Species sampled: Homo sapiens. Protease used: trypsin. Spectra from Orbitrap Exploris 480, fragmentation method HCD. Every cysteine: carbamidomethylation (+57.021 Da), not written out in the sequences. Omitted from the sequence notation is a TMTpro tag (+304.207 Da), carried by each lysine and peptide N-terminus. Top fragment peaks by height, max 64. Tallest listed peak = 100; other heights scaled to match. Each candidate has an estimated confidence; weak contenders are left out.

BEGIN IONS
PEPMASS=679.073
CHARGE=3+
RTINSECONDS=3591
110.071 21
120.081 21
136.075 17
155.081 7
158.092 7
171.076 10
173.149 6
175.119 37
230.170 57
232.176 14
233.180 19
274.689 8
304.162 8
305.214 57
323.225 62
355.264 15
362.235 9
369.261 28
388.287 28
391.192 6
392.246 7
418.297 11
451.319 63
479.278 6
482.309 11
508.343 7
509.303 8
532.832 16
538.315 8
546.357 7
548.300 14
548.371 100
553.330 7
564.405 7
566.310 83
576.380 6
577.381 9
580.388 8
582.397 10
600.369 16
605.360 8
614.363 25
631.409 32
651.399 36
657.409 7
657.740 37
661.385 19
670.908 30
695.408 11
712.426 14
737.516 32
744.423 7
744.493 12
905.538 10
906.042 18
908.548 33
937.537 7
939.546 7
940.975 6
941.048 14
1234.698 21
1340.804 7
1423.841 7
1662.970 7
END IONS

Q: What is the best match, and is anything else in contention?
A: KPETYLM(ox)PK [0.99]

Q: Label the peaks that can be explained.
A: imm Y 136.08; y2++ 274.69; intact tag 305.21; b1++ 369.26; y1 451.32; b3++ 482.31; b4++ 532.83; y2 548.37; b5-H2O++ 605.36; b5++ 614.36; y3-CH4SO 631.41; parent-CH4SO+++ 657.74; b6++ 670.91; y3 695.41; b1 737.52; b7++ 744.42; y4-CH4SO 744.49; y8-CH4SO 1234.70; b6 1340.80; b7-CH4SO 1423.84

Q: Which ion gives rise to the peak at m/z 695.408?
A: The peak at m/z 695.408 is y3: the last 3 residues (MPK), charge 1+.

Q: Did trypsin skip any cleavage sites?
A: No, none.

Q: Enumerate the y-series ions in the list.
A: y1, y2 and y3.